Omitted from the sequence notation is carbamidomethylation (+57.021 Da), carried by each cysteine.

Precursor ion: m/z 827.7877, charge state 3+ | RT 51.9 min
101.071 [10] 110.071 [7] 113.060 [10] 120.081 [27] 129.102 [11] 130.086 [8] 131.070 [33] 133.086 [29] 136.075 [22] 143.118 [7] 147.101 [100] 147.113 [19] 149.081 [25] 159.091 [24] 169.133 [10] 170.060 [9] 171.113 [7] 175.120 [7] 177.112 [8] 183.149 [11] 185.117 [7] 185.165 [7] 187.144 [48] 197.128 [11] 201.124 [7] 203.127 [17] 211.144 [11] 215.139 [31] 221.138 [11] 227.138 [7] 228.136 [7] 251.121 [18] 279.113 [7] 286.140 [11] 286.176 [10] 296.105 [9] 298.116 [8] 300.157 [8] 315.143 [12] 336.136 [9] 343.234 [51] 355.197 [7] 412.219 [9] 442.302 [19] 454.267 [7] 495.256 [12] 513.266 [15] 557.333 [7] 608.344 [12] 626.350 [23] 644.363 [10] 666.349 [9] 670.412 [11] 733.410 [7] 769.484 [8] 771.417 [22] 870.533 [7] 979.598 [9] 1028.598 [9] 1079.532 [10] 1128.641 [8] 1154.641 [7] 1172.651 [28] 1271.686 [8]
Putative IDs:
1. TIASGTIPDPGSLVGSGTTVLDVPVK (prob. 90%)
Mods: none
Mass error: +1.6 ppm
Explained intensity: 38%
Observed mass: 2480.341 Da
Residues whose order the peaks leave open: T1-I2, S4-I7, P8-V14, G15-S16, G17-T18, P24-V25
Annotated peaks:
- 129.102: y1-H2O
- 130.086: y1-NH3
- 147.113: y1
- 187.144: a2
- 197.128: b2-H2O
- 215.139: b2
- 286.176: b3
- 343.234: y3
- 355.197: b4-H2O
- 412.219: b5-H2O
- 442.302: y4
- 454.267: int. PGSLV
- 513.266: b6-H2O
- 557.333: y5
- 626.350: b7-H2O
- 644.363: b7
- 670.412: y6
- 769.484: y7
- 870.533: y8
- 1028.598: y10
- 1079.532: b12-H2O
- 1154.641: y12-H2O
- 1172.651: y12

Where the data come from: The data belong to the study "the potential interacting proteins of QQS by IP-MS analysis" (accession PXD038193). Sample origin: Arabidopsis thaliana. The protein sample was treated with trypsin for digestion. Setup: LTQ, HCD.